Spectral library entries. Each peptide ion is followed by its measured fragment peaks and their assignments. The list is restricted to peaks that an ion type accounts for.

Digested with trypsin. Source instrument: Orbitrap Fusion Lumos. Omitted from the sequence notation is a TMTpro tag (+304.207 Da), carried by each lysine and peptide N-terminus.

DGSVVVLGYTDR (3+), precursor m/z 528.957
peak 663.362 999 "b4";
peak 611.276 969 "y5";
peak 762.430 710 "b5";
peak 724.360 508 "y6";
peak 564.294 400 "b3";
peak 823.428 315 "y7";
peak 861.497 193 "b6";
peak 635.367 160 "a4";
peak 554.255 152 "y4";
peak 175.118 145 "y1";
peak 546.284 124 "b3-H2O";
peak 645.352 70 "b4-H2O";
peak 922.496 68 "y8";
peak 391.192 66 "y3";
peak 734.439 65 "a5";
peak 420.240 63 "b1";
peak 374.165 57 "y3-NH3";
peak 273.118 55 "y2-NH3";
peak 536.298 49 "a3";
peak 171.149 35 "internal VV-CO";
peak 594.250 32 "y5-NH3";
peak 136.075 31 "immonium Y";
peak 185.165 30 "internal VL-CO";
peak 199.144 30 "internal VV";
peak 477.262 29 "b2";
peak 305.214 26 "intact tag";
peak 221.091 24 "internal GY";
peak 593.267 23 "y5-H2O";
peak 290.145 20 "y2";
peak 213.160 18 "internal VL";
peak 362.685 18 "y6^2";
peak 373.184 16 "y3-H2O";
peak 707.336 15 "y6-NH3";
peak 322.139 15 "internal GYT";
peak 270.180 15 "internal VLG";
peak 217.082 14 "internal TD";
peak 334.174 13 "internal LGY"
Posterior probability: 99%

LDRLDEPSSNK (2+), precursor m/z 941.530
peak 917.537 999 "b5";
peak 933.015 551 "parent-NH3^2";
peak 1046.579 512 "b6";
peak 836.478 320 "y5";
peak 965.522 313 "y6";
peak 932.521 290 "parent-H2O^2";
peak 675.371 290 "y9^2";
peak 451.320 183 "y1";
peak 1018.587 132 "a6";
peak 533.324 100 "b2";
peak 565.364 99 "y2";
peak 1431.742 99 "b10";
peak 305.214 98 "intact tag";
peak 900.511 96 "b5-NH3";
peak 689.427 78 "b3";
peak 1349.745 75 "y9";
peak 1029.548 70 "b6-NH3";
peak 652.396 63 "y3";
peak 1193.626 63 "y8";
peak 1230.665 58 "b8";
peak 459.274 44 "b5^2"
Posterior probability: 99%

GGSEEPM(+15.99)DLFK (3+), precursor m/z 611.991
peak 764.373 999 "b5";
peak 451.320 709 "y1";
peak 598.388 654 "y2";
peak 360.122 511 "internal PM(+15.99)D";
peak 635.331 317 "b4";
peak 736.378 202 "a5";
peak 826.503 157 "y4";
peak 362.236 153 "b1";
peak 305.215 130 "intact tag";
peak 535.795 102 "y6^2";
peak 506.289 87 "b3";
peak 711.473 74 "y3";
peak 746.370 43 "b5-H2O"
Posterior probability: 99%

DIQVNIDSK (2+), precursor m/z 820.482
peak 420.242 999 "b1";
peak 538.352 886 "y2";
peak 653.379 842 "y3";
peak 760.454 756 "b4";
peak 661.388 721 "b3";
peak 633.391 687 "a3";
peak 451.322 677 "y1";
peak 874.489 656 "b5";
peak 305.215 480 "intact tag";
peak 880.506 412 "y5";
peak 979.578 396 "y6";
peak 987.585 367 "b6";
peak 1102.599 344 "b7";
peak 533.324 286 "b2"
Posterior probability: 99%

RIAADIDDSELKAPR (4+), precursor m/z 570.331
peak 416.254 999 "b5^2";
peak 587.822 547 "b8^2";
peak 552.838 503 "y7^2";
peak 530.309 472 "b7^2";
peak 695.860 327 "b10^2";
peak 610.351 322 "y8^2";
peak 724.407 286 "y10^2";
peak 646.037 276 "b12^3";
peak 667.864 269 "y9^2";
peak 444.800 256 "y5^2";
peak 255.145 186 "y2-NH3";
peak 814.474 181 "b5-NH3";
peak 628.409 174 "b3-NH3";
peak 557.371 148 "b2-NH3";
peak 272.172 143 "y2";
peak 305.214 137 "intact tag";
peak 343.208 133 "y3";
peak 831.504 93 "b5";
peak 852.956 86 "y13^2";
peak 817.443 74 "y12^2";
peak 326.181 68 "y3-NH3";
peak 231.161 67 "b1^2";
peak 472.795 57 "b6^2";
peak 314.709 49 "b3-NH3^2";
peak 1390.709 44 "b10"
Posterior probability: 99%